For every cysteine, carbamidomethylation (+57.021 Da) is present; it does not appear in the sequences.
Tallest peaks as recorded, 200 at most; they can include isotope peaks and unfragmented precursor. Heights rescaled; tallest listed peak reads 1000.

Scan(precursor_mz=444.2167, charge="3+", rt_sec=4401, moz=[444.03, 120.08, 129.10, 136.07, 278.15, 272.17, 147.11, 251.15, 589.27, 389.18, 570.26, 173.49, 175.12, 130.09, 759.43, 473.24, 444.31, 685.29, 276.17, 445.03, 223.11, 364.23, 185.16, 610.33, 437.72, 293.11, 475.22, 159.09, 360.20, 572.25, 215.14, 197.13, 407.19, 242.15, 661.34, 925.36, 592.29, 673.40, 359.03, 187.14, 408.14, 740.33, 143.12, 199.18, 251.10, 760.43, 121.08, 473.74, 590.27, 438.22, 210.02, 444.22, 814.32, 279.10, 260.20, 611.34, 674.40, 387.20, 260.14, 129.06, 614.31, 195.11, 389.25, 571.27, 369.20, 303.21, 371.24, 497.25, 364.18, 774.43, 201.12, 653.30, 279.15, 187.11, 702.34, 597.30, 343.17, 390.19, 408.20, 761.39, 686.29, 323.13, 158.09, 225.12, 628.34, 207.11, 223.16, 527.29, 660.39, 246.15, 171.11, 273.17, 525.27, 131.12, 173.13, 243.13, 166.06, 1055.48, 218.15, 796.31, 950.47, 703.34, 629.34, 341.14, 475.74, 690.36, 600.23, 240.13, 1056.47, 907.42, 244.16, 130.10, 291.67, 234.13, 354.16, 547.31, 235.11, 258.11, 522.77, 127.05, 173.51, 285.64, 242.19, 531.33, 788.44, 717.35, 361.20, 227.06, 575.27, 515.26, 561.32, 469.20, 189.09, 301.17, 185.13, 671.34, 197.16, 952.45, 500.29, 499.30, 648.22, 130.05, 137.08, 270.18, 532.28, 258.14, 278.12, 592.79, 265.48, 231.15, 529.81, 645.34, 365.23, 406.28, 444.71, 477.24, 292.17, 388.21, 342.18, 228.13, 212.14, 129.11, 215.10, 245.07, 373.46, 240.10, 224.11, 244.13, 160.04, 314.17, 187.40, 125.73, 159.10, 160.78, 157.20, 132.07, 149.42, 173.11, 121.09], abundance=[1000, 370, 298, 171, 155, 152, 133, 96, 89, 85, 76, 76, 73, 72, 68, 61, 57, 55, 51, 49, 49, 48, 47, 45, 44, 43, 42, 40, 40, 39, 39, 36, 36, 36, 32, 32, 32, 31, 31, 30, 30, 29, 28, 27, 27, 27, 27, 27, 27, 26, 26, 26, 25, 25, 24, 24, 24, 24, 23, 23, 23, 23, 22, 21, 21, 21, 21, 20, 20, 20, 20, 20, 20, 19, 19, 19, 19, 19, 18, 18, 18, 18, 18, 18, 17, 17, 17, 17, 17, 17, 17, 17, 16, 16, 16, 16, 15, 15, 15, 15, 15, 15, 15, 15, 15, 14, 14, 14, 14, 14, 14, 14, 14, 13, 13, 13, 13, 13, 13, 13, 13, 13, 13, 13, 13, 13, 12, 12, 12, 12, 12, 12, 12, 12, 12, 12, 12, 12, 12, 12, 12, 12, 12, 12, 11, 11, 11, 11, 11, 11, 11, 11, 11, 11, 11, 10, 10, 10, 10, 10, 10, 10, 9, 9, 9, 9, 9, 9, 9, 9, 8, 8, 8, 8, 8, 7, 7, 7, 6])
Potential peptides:
#1 FKLQEDYEMK, probability 0.99
Molecular formula: C60H91N13O19S; Monoisotopic mass: 1329.6275 Da; Precursor mass error: +0.6 ppm; Matched intensity: 32%; Backbone bonds with an ion: 9 of 9; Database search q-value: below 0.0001; Organism: Mus musculus; Precursor neutral mass: 1329.628 Da
Fragment annotation: 147.11 (y1 +K), 278.15 (y2 +M), 407.19 (y3 +E), 570.26 (y4 +Y), 285.64 (y4(2+)), 685.29 (y5 +D), 814.32 (y6 +E), 1055.48 (y8 +LQ), 592.29 (y9(2+) +K), 276.17 (b2 +FK), 389.25 (b3 +L), 761.39 (b6 +QED), 129.10 (y1-H2O), 130.09 (y1-NH3), 260.14 (y2-H2O), 389.18 (y3-H2O), 796.31 (y6-H2O), 925.36 (y7-NH3), 371.24 (b3-H2O), 499.30 (b4-H2O), 500.29 (b4-NH3), 628.34 (b5-H2O), 907.42 (b7-NH3), 444.22 (prec(3+)), 408.14 (internal-EDY), 120.08 (F immonium), 136.07 (Y immonium), 121.08 (F immonium isotope), 137.08 (Y immonium isotope), 279.15 (y2 isotope), 390.19 (y3-H2O isotope), 408.20 (y3 isotope), 592.79 (y9(2+) isotope), 629.34 (b5-H2O isotope), 686.29 (y5 isotope), 1056.47 (y8 isotope)

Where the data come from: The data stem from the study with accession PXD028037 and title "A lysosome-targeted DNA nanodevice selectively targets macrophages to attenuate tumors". Sample: Mus musculus. Digestion enzyme: trypsin. Instrument: Orbitrap Fusion Lumos, HCD.